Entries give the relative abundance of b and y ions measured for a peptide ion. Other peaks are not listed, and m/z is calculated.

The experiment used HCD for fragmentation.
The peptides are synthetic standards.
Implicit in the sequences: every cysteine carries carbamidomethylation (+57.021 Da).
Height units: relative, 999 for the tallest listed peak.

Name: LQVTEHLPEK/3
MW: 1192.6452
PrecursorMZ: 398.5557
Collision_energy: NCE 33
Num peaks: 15
147.113 462 y1
187.108 15 y3 2+
242.150 211 b2
276.155 175 y2
312.179 135 y5 2+
341.218 26 b3
373.208 999 y3
376.701 20 y6 2+
427.224 111 y7 2+
476.759 36 y8 2+
486.292 262 y4
623.351 127 y5
708.367 24 b6
752.394 90 y6
853.441 195 y7

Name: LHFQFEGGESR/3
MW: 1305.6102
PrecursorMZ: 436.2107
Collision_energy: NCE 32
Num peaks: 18
175.119 154 y1
196.100 3 y3 2+
224.611 73 y4 2+
251.150 384 b2
253.122 19 y5 2+
262.151 270 y2
263.642 16 b4 2+
337.176 45 b5 2+
391.194 113 y3
398.219 274 b3
430.208 66 b7 2+
448.215 162 y4
505.237 999 y5
523.241 11 b9 2+
526.277 404 b4
634.279 209 y6
673.346 196 b5
781.348 14 y7

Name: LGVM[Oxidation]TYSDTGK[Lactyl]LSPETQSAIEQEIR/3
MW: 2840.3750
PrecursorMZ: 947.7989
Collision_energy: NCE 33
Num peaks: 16
175.119 537 y1
288.203 422 y2
545.304 212 y4
674.347 311 y5
681.328 129 b6
700.854 213 y12 2+
787.431 415 y6
858.468 470 y7
883.387 192 b8
945.500 772 y8
1073.559 258 y9
1174.606 418 y10
1241.572 297 b11
1303.649 207 y11
1400.702 999 y12
1487.734 373 y13

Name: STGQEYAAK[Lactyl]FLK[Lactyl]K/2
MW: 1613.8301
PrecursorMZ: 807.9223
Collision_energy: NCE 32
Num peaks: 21
147.113 456 y1
189.087 701 b2
246.108 46 b3
347.229 477 y2
374.167 153 b4
439.771 33 y6 2+
460.313 286 y3
475.289 79 y7 2+
503.210 136 b5
607.381 566 y4
666.273 36 b6
685.372 9 y10 2+
713.882 34 y11 2+
737.310 53 b7
764.406 23 y12 2+
878.535 725 y6
949.572 941 y7
1112.635 999 y8
1155.532 6 b10
1241.678 573 y9
1426.758 102 y11

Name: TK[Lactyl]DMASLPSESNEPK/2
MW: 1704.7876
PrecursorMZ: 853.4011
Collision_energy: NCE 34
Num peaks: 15
147.113 158 y1
244.166 200 y2
302.171 444 b2
417.198 763 b3
548.238 79 b4
574.283 152 y5
619.276 51 b5
703.326 64 y6
790.358 62 y7
887.411 999 y8
1000.495 220 y9
1087.527 344 y10
1158.564 287 y11
1289.604 123 y12
1404.631 380 y13

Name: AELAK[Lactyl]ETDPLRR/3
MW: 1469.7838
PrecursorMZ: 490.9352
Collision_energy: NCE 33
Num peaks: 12
175.119 639 y1
201.087 609 b2
271.182 996 y4 2+
314.171 85 b3
379.219 124 y6 2+
443.741 181 y7 2+
541.357 790 y4
543.799 448 y8 2+
579.317 990 y9 2+
635.859 999 y10 2+
700.381 183 y11 2+
757.432 35 y6

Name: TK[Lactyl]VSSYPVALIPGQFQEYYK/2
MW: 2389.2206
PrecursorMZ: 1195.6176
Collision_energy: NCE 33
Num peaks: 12
147.113 134 y1
302.171 761 b2
310.176 96 y2
401.239 433 b3
473.239 56 y3
602.282 70 y4
730.341 122 y5
877.409 120 y6
1062.489 65 y8
1159.542 999 y9
1272.626 68 y10
1652.868 98 y14

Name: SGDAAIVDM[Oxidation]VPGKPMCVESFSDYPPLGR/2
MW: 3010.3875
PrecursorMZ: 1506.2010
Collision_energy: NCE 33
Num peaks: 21
145.061 15 b2
175.119 91 y1
232.140 50 y2
260.088 112 b3
331.125 117 b4
402.162 597 b5
442.277 86 y4
515.246 378 b6
539.330 515 y5
614.314 152 b7
702.393 999 y6
729.341 142 b8
817.420 63 y7
876.377 130 b9
904.452 55 y8
970.456 36 y17 2+
975.445 70 b10
1051.521 37 y9
1138.553 188 y10
1267.595 95 y11
1366.664 98 y12